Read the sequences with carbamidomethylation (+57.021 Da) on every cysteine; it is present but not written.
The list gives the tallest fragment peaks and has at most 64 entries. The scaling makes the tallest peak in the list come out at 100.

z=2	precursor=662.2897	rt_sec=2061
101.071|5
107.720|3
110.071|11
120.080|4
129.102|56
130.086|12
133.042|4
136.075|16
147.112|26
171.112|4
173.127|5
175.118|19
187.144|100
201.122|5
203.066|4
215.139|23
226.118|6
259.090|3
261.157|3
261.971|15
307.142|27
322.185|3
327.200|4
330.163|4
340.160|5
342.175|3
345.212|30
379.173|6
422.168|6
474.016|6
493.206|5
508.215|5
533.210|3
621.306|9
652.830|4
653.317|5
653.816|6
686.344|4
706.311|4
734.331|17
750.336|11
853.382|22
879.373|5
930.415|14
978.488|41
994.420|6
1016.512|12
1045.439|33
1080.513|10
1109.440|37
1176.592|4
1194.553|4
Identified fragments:
y1: 175.118
a2: 187.144
b2: 215.139
b3: 330.163
y3: 379.173
y4: 508.215
y5: 621.306
y6-CH4SO: 686.344
y6: 750.336
y7: 879.373
y8-CH4SO: 930.415
y8: 994.420
y9-CH4SO: 1045.439
y9: 1109.440
Top hit: TLDDEEIEGM(ox)R
Reliability: 0.99
Modifications: oxidation on M10
Calculated mass: 1322.5660 Da
Error: -0.9 ppm
Bonds covered: 8 of 10
Observed mass: 1322.565 Da
Stretches of unproven order: T1-L2, G9-M10
Probable co-eluting peptide: KNNIFNVADCK (2+, m/z 661.83): y1 147.112, y2 307.142, y3 422.168, y4 493.206, y6 706.311, y7 853.382, b9 1016.512, y9 1080.513, y10 1194.553

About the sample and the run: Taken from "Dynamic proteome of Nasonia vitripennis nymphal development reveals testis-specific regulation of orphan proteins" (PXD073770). The sample was prepared from Nasonia vitripennis. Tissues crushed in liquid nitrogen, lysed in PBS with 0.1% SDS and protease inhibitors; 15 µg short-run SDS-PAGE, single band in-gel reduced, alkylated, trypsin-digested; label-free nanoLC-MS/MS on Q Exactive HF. Enzymatic digestion was performed using trypsin. The instrument in this experiment was Q Exactive HF.